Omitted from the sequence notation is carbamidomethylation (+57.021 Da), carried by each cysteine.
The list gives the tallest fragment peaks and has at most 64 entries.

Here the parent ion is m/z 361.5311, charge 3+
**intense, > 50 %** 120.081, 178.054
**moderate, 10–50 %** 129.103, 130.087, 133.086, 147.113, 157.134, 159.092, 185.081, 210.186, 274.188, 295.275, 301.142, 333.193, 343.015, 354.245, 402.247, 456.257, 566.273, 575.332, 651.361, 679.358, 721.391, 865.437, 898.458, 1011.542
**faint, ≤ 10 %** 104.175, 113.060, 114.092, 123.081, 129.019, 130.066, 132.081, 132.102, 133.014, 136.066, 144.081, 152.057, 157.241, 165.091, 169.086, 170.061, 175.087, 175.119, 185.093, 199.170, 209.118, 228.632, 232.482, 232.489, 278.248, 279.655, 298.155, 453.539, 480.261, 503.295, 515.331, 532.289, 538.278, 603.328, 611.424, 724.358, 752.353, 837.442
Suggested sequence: AIRDFFWK
P(correct): 99%
Competing matches: none
Monoisotopic mass: 1081.5709 Da | Precursor error: +0.5 ppm | Intensity explained: 46% | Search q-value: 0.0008 | Protein's organism: Mus musculus
Assignments: 120.081 imm. F; 129.103 y1-H2O; 130.087 y1-NH3; 147.113 y1; 157.134 a2; 159.092 imm. W; 228.632 b4++; 333.193 y2; 456.257 b4; 480.261 y3; 532.289 internal IRDF; 566.273 internal RDFF; 575.332 a5; 603.328 b5; 898.458 y6; 1011.542 y7

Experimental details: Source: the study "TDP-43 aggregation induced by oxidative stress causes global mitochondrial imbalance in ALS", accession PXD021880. Sample: Mus musculus. Digestion of the proteins employed trypsin. Source instrument: Q Exactive HF. Peaks come from MaxQuant's processed lists, in which most multiply charged fragments are given as 1+.